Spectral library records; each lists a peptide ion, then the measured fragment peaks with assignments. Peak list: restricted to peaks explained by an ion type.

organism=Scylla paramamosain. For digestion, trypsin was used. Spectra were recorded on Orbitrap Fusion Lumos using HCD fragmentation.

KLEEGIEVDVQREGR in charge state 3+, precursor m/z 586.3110
	101.107 / 0.09 a1
	102.055 / 0.17 Imm-E
	112.087 / 0.13 Imm-R-NH3
	143.118 / 0.28 int GI-CO
	158.093 / 0.14 y1-NH3
	171.113 / 0.13 int GI
	175.119 / 0.65 y1
	187.071 / 0.09 int EG
	214.192 / 0.07 a2
	215.139 / 0.27 int LE-CO
	224.176 / 0.12 b2-H2O
	225.160 / 0.07 b2-NH3
	228.134 / 0.06 int VQ
	231.098 / 0.11 int EE-CO
	232.141 / 0.47 y2
	241.082 / 0.22 int EE-H2O
	242.187 / 0.09 b2
	243.134 / 0.32 int LE
	259.093 / 0.09 int EE
	298.103 / 0.15 int EEG-H2O
	300.156 / 0.17 int EGI
	316.114 / 0.21 int EEG
	326.134 / 0.07 int EVD-H2O
	343.174 / 0.07 y3-H2O
	344.145 / 0.06 int EVD
	353.218 / 0.07 b3-H2O
	361.183 / 0.16 y3
	372.710 / 1.00 y6++
	429.198 / 0.14 int LEEG
	430.223 / 0.07 y7++
	479.757 / 0.27 y8++
	500.256 / 0.11 y4-NH3
	544.279 / 0.10 y9++
	628.316 / 0.22 y5-NH3
	629.331 / 0.42 y11++
	684.847 / 0.15 y12-H2O++
	693.852 / 0.28 y12++
	727.384 / 0.28 y6-NH3
	744.411 / 0.16 y6
	749.369 / 0.20 y13-H2O++
	758.374 / 0.42 y13++
	814.915 / 0.28 y14++
	842.411 / 0.37 y7-NH3
	859.440 / 0.08 y7
	941.480 / 0.23 y8-NH3
	1070.522 / 0.32 y9-NH3
	1087.549 / 0.08 y9
Reliability: secure

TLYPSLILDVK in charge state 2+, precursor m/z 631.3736
	129.102 / 0.17 y1-H2O
	130.086 / 0.06 y1-NH3
	136.076 / 0.60 Imm-Y
	147.113 / 0.12 y1
	187.144 / 1.00 a2
	197.128 / 0.08 b2-H2O
	215.139 / 0.36 b2
	228.170 / 0.03 y2-H2O
	246.181 / 0.21 y2
	280.165 / 0.20 int PSL-H2O
	298.176 / 0.28 int PSL
	314.207 / 0.07 int SLI
	342.202 / 0.09 int ILD
	348.155 / 0.03 int YPS
	361.208 / 0.08 y3
	411.260 / 0.15 int PSLI
	442.776 / 0.03 y8++
	474.292 / 0.16 y4
	524.343 / 0.03 int PSLIL
	587.376 / 0.07 y5
	639.370 / 0.15 int PSLILD
	700.459 / 0.05 y6
	787.490 / 0.11 y7
	884.543 / 0.15 y8
	1047.606 / 0.04 y9
Reliability: secure

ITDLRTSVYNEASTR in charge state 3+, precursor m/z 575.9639
	102.055 / 0.10 Imm-E
	112.087 / 0.12 Imm-R-NH3
	136.076 / 1.00 Imm-Y
	158.093 / 0.25 y1-NH3
	175.119 / 0.83 y1
	187.144 / 0.23 a2
	197.129 / 0.08 b2-H2O
	215.139 / 0.12 b2
	259.140 / 0.11 y2-NH3
	273.135 / 0.09 y5-H2O++
	276.167 / 0.08 y2
	346.173 / 0.07 y3-NH3
	363.198 / 0.18 y3
	434.236 / 0.31 y4
	545.270 / 0.06 y5-H2O
	563.279 / 0.14 y5
	599.355 / 0.05 b5
	660.298 / 0.07 y6-NH3
	677.321 / 0.24 y6
	690.353 / 0.08 y12-NH3++
	698.863 / 0.26 y12++
	756.380 / 0.08 y13++
	759.435 / 0.09 a7
	787.431 / 0.11 b7
	806.903 / 0.05 y14++
	807.405 / 0.07 y14++ iso1
	840.385 / 0.18 y7
	858.504 / 0.23 a8
	886.500 / 0.08 b8
	1026.486 / 0.09 y9
	1110.516 / 0.05 y10-NH3
	1127.534 / 0.13 y10
Reliability: secure

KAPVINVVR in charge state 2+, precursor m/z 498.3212
	112.087 / 0.03 Imm-R-NH3
	158.092 / 0.08 y1-NH3
	175.119 / 0.42 y1
	182.129 / 0.05 b2-H2O
	183.113 / 0.03 b2-NH3
	200.139 / 0.05 b2
	257.161 / 0.05 y2-NH3
	280.165 / 0.04 b3-NH3
	313.187 / 0.06 int NVV
	327.202 / 0.07 int VIN
	373.255 / 0.04 y3
	398.755 / 0.12 y7++
	424.255 / 0.07 int PVIN
	470.272 / 0.04 y4-NH3
	487.298 / 0.21 y4
	523.323 / 0.07 int PVINV
	600.382 / 0.74 y5
	699.450 / 0.37 y6
	779.477 / 0.04 y7-NH3
	796.503 / 1.00 y7
	867.540 / 0.33 y8
Reliability: secure

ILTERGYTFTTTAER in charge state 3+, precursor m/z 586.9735
	102.055 / 0.11 Imm-E
	112.087 / 0.14 Imm-R-NH3
	120.081 / 0.81 Imm-F
	136.076 / 0.29 Imm-Y
	155.082 / 0.06 int TA-H2O
	157.109 / 0.09 y1-H2O
	158.093 / 0.25 y1-NH3
	173.092 / 0.14 int TA
	175.108 / 0.07 int TT-CO
	175.119 / 1.00 y1
	185.092 / 0.19 int TT-H2O
	187.144 / 0.10 int LT-CO
	197.129 / 0.11 int LT-H2O
	199.181 / 0.56 a2
	201.087 / 0.11 int AE
	203.103 / 0.19 int TT
	215.139 / 0.13 int LT
	227.176 / 0.13 b2
	231.098 / 0.12 int TE
	286.152 / 0.05 y2-H2O
	287.135 / 0.14 y2-NH3
	304.162 / 0.09 y2
	310.213 / 0.19 b3-H2O
	328.224 / 0.06 b3
	358.174 / 0.09 y3-NH3
	375.199 / 0.22 y3
	387.199 / 0.08 int TER
	476.247 / 0.31 y4
	577.294 / 0.42 y5
	678.342 / 0.37 y6
	766.871 / 0.13 y13++
	767.372 / 0.17 y13++ iso1
	823.411 / 0.08 y14++
	823.914 / 0.10 y14++ iso1
	825.411 / 0.15 y7
	906.504 / 0.14 a8
	916.490 / 0.13 b8-H2O
	926.459 / 0.16 y8
	934.499 / 0.06 b8
	1146.543 / 0.15 y10
Reliability: secure

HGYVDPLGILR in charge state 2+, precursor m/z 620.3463
	110.071 / 1.00 Imm-H
	112.087 / 0.02 Imm-R-NH3
	136.076 / 0.09 Imm-Y
	143.118 / 0.02 int LG-CO
	157.108 / 0.01 y1-H2O
	158.092 / 0.05 y1-NH3
	167.093 / 0.16 a2
	171.113 / 0.02 int LG
	175.119 / 0.23 y1
	183.149 / 0.09 int PL-CO
	185.092 / 0.01 int DP-CO
	193.097 / 0.06 int GY-CO
	195.088 / 0.52 b2
	199.181 / 0.02 int IL-CO
	211.144 / 0.06 int PL
	213.087 / 0.02 int DP
	221.092 / 0.04 int GY
	227.176 / 0.01 int IL
	268.166 / 0.21 int PLG
	271.177 / 0.09 y2-NH3
	284.197 / 0.03 int LGI
	288.204 / 0.03 y2
	326.172 / 0.01 int DPL
	330.157 / 0.02 a3
	340.141 / 0.26 b3-H2O
	358.151 / 0.12 b3
	378.167 / 0.01 int YVD
	381.250 / 0.11 int PLGI
	383.193 / 0.04 int DPLG
	384.261 / 0.01 y3-NH3
	401.288 / 0.01 y3
	429.225 / 0.02 a4
	441.282 / 0.03 y4-NH3
	457.219 / 0.02 b4
	458.309 / 0.05 y4
	494.334 / 0.03 int PLGIL
	554.236 / 0.02 b5-H2O
	554.367 / 0.01 y5-NH3
	571.394 / 0.02 y5
	572.246 / 0.06 b5
	651.419 / 0.09 y6-NH3
	668.445 / 0.96 y6
	766.446 / 0.01 y7-NH3
	783.473 / 0.03 y7
	839.403 / 0.01 b8
	882.540 / 0.02 y8
	1045.604 / 0.04 y9
	1102.625 / 0.10 y10
Reliability: secure